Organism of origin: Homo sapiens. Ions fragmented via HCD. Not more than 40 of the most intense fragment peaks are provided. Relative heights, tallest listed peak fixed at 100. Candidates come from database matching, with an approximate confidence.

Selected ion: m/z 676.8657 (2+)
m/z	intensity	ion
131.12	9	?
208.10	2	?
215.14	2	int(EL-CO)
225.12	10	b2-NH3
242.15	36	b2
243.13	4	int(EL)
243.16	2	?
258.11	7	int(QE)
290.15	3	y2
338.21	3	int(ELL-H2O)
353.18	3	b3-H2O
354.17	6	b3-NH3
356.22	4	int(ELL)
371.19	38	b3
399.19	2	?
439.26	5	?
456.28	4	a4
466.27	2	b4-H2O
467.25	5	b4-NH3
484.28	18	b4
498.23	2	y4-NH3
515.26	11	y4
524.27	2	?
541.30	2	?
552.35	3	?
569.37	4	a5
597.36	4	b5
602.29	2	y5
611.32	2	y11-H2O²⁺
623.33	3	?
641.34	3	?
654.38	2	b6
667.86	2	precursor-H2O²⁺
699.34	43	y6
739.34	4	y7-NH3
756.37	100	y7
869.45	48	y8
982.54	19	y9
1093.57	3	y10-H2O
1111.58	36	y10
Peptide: LQELLGPSPQRD (very high)
Modified residues: none; Calculated monoisotopic mass: 1351.7096 Da; Mass error: +5.4 ppm; Protein: Zinc finger protein 263 (ZNF263, O14978); Protein positions: 171-182; Species: Homo sapiens; Order not shown by the fragments: L1-Q2, P9-Q10, R11-D12